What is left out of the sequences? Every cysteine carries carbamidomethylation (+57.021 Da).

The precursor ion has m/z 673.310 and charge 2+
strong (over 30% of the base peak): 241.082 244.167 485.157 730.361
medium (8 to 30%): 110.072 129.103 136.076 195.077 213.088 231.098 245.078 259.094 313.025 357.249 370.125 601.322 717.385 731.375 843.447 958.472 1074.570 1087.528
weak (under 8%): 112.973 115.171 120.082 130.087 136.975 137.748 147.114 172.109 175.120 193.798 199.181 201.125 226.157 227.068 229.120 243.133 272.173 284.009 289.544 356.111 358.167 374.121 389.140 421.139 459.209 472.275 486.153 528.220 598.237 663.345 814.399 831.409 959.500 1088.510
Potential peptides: {"EEEDLEEDIPK": "near certain"}
Molecular formula: C56H88N12O26
Theoretical neutral mass: 1344.5933 Da
Explained intensity: 69%
Bond coverage: 9 of 10
Protein's organism: Homo sapiens
Neutral mass: 1344.605 Da
Residues whose order the peaks leave open: none
Peak labels: y1-H2O = 129.10, y1-NH3 = 130.09, y1 = 147.11, internal DL-CO = 201.13, y2-H2O = 226.16, internal ED-H2O = 227.07, internal DL = 229.12, a2 = 231.10, b2-H2O = 241.08, internal LE = 243.13, y2 = 244.17, internal ED = 245.08, b2 = 259.09, internal EED-H2O = 356.11, y3 = 357.25, b3-H2O = 370.13, internal EED = 374.12, y4 = 472.28, b4-H2O = 485.16, b5-H2O = 598.24, y5 = 601.32, y6 = 730.36, y7 = 843.45, y8 = 958.47, y9 = 1087.53

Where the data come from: The specimen is from Homo sapiens. Acquired with HCD fragmentation.